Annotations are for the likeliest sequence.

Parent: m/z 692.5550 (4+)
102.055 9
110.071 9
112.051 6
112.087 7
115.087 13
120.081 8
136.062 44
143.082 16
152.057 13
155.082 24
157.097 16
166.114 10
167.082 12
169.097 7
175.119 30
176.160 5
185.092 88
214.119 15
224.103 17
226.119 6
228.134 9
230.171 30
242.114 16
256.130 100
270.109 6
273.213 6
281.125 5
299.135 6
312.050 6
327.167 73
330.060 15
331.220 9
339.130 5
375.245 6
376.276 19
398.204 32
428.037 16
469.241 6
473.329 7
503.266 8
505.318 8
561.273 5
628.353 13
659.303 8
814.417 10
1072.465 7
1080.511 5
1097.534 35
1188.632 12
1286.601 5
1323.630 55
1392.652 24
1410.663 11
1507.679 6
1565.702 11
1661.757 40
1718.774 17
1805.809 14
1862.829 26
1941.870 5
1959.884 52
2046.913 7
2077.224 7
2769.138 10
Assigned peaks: [(175.119, "y1 +R"), (331.220, "y2 +R"), (166.114, "y2++"), (628.353, "y5 +APE"), (814.417, "y7 +GE"), (1097.534, "y10 +GPE"), (1323.630, "y12 +PE"), (185.092, "b2 +(+42.01)-AA"), (256.130, "b3 +A"), (327.167, "b4 +A"), (398.204, "b5 +A"), (469.241, "b6 +A"), (1080.511, "y10-NH3"), (1392.652, "y13-H3PO4"), (1507.679, "y14-H3PO4"), (1661.757, "y16-H3PO4"), (1718.774, "y17-H3PO4"), (1805.809, "y18-H3PO4"), (1862.829, "y19-H3PO4"), (1959.884, "y20-H3PO4"), (2046.913, "y21-H3PO4"), (167.082, "b2-H2O"), (157.097, "a2"), (228.134, "a3"), (115.087, "internal AA-CO"), (143.082, "internal AA"), (155.082, "internal GP"), (169.097, "internal AP"), (214.119, "internal AAA"), (224.103, "internal GPS-H2O"), (226.119, "internal AGP"), (242.114, "internal GPS"), (270.109, "internal PGD"), (299.135, "internal PGSG"), (102.055, "E immonium"), (112.087, "R-NH3 immonium")]
Proposed sequence: (+42.01)-AAAAAAGPSPGSGPGDS(+79.97)PEGPEGEAPERR
Probability: 0.85
Other contenders: (+42.01)-AAAAAAGPSPGS(+79.97)GPGDSPEGPEGEAPERR, 0.10
Positional isomers that this scan does not fully resolve.
Mods: acetylation on the N-terminus and phosphorylation on S17; Elemental formula: C110H172N35O47P; Share of listed intensity explained: 74%; Bond coverage: 11 of 28; Observed mass: 2766.191 Da; Order not fixed by the main ion series: A1-A2, G7-S17, P18-E19, G20-E22, G23-E24, A25-E27

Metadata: The biological source of the sample is Homo sapiens. Enzyme: trypsin. Mass spectrometer: Q Exactive HF-X. Charge deconvolution was applied to those fragments whose charge was readable.